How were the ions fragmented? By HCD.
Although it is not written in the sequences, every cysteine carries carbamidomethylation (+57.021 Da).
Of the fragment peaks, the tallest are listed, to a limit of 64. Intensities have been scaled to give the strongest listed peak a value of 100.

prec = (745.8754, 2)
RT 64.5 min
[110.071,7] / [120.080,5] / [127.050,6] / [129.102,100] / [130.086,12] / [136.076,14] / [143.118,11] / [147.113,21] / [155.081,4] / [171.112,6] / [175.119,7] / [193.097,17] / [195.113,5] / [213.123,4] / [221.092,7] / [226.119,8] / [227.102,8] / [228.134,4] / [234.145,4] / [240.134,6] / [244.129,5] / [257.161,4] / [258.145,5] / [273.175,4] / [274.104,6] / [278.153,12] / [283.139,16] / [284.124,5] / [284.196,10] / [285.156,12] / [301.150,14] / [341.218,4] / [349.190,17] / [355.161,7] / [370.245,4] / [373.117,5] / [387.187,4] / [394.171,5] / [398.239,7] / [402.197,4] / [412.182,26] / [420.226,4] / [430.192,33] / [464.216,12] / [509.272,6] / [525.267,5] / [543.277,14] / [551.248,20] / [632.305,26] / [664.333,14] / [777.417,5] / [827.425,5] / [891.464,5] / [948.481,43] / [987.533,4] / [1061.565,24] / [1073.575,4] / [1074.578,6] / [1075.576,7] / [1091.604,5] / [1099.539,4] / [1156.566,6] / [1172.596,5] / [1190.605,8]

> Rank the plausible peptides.
GDKEIGNIISDAMK 0.99

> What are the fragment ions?
129.102 = y1-H2O, 130.086 = y1-NH3, 143.118 = internal IG-CO, 147.113 = y1, 171.112 = internal IG, 228.134 = internal NI, 240.134 = internal KE-H2O, 244.129 = internal DK, 258.145 = internal KE, 274.104 = internal SDA, 278.153 = y2, 283.139 = b3-H2O, 284.124 = b3-NH3, 285.156 = internal IGN, 301.150 = b3, 341.218 = internal NII, 349.190 = y3, 387.187 = internal ISDA, 398.239 = internal IGNI, 402.197 = a4, 412.182 = b4-H2O, 430.192 = b4, 464.216 = y4, 525.267 = b5-H2O, 543.277 = b5, 551.248 = y5, 664.333 = y6, 777.417 = y7, 827.425 = b8, 891.464 = y8, 948.481 = y9, 1061.565 = y10, 1172.596 = y11-H2O, 1190.605 = y11

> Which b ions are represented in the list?
b3, b4, b5 and b8.